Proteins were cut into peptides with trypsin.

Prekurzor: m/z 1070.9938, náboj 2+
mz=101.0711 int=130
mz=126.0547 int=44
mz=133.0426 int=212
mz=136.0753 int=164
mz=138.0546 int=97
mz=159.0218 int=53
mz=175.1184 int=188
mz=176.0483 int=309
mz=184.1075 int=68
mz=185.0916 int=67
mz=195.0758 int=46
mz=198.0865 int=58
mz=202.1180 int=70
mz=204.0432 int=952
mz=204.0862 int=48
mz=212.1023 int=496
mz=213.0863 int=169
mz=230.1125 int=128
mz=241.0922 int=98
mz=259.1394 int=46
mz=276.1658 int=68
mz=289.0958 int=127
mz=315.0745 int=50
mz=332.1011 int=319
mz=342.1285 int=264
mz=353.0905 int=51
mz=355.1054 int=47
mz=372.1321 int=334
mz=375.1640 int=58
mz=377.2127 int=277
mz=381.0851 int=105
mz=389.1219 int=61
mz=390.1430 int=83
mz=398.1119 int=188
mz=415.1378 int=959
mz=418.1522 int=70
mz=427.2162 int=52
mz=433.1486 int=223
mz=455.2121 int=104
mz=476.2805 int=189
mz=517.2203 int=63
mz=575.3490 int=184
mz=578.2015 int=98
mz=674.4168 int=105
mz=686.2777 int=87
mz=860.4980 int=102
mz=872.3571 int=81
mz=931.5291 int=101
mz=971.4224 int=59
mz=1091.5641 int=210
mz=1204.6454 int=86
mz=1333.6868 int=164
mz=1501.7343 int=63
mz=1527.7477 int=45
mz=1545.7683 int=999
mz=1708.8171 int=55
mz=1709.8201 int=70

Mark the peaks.
175.1184 is y1 +R, 276.1658 is y2 +T, 377.2127 is y3 +T, 476.2805 is y4 +V, 575.3490 is y5 +V, 674.4168 is y6 +V, 860.4980 is y7 +W, 931.5291 is y8 +A, 1091.5641 is y9 +C(+57.02), 1204.6454 is y10 +I, 1333.6868 is y11 +E, 1545.7683 is y13 +PD, 1708.8171 is y14 +Y, 204.0432 is b1 +(+43.01)-C(+57.02), 332.1011 is b2 +Q, 433.1486 is b3 +T, 259.1394 is y2-NH3, 1527.7477 is y13-H2O, 315.0745 is b2-NH3, 415.1378 is b3-H2O, 578.2015 is b4-H2O, 176.0483 is a1, 185.0916 is int PD-CO, 202.1180 is int QT-CO, 212.1023 is int QT-H2O, 213.0863 is int PD, 230.1125 is int QT, 342.1285 is int PDE, 418.1522 is int C(+57.02)AW, 455.2121 is int PDEI, 517.2203 is int C(+57.02)AWV, 686.2777 is int PDEIC(+57.02)A, 101.0711 is immonium Q, 133.0426 is immonium C(cam), 136.0753 is immonium Y, 1709.8201 is y14 isotope

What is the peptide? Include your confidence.
(+43.01)-C(+57.02)QTYPDEIC(+57.02)AWVVVTTR (fairly confident, 90%)

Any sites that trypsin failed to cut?
Count: 0.

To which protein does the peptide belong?
Urinary protein 1 (P81827), residues 43 to 59 (not unique: other genes encoding it, 4).

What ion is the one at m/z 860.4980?
At m/z 860.4980 the ion is y7, which denotes the last 7 residues (WVVVTTR), charge 1+.

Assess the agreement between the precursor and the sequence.
From the calculated m/z, 1070.9932, an error of +0.6 ppm follows.